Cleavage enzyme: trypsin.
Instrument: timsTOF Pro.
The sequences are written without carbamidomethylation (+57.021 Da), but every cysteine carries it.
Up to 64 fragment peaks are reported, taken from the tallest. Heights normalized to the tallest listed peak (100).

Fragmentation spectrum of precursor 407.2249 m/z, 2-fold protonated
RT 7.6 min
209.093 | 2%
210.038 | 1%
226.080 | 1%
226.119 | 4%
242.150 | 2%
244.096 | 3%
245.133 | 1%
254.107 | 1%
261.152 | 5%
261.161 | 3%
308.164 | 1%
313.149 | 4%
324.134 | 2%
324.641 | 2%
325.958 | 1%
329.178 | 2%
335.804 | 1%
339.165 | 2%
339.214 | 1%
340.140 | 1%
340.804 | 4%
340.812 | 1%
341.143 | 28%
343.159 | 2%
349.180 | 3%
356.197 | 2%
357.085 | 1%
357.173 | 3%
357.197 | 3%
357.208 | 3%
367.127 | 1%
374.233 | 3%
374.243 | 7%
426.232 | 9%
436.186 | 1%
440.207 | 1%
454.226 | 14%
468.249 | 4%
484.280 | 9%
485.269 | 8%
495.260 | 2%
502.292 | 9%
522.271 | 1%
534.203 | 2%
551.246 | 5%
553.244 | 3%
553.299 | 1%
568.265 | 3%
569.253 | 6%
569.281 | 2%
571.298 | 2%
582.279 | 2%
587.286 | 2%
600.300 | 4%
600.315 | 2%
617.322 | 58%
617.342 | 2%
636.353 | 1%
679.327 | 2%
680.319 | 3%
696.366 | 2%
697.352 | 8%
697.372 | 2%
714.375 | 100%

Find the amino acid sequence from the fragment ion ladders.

Precursor m/z = 407.2249, charge = 2+, neutral mass = 812.435 Da.

y fragments, read from the C-terminus, starting with one water and one proton (19.018):
y2 261.152: +242.134 = tentatively E + L/I, or K + N, order unknown
y3 374.243: +113.091 = L/I
y4 502.292: +128.049 = Q
y5 617.322: +115.030 = D
y6 714.375: +97.053 = P
Going from the last y ion to the whole peptide (MH+): 99.07 = V

Starting from a proton (1.007), the b series reads from the N-terminus:
b ion 440.207: +439.200 = a gap (residues unknown)
b ion 553.299: +113.092 = L/I
Last b -> MH+ - H2O (whole peptide): 242.13 = tentatively E + L/I, or K + N, order unknown

Partial sequence: VPDQL<242.134>. Leu and Ile weigh the same, so both are written L.

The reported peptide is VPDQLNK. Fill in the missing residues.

- NK: calculated 242.138, observed 242.134
Peptide mass: 812.439 Da (calculated).

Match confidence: 0.99
Ion assignments: 242.150 = internal QL, 261.152 = y2, 341.143 = internal PDQ, 349.180 = y6-17^2, 357.173 = internal DQL, 357.208 = y3-17, 374.243 = y3, 440.207 = b4, 454.226 = internal PDQL, 485.269 = y4-17, 502.292 = y4, 553.299 = b5, 600.300 = y5-17, 617.322 = y5, 696.366 = y6-18, 697.352 = y6-17, 714.375 = y6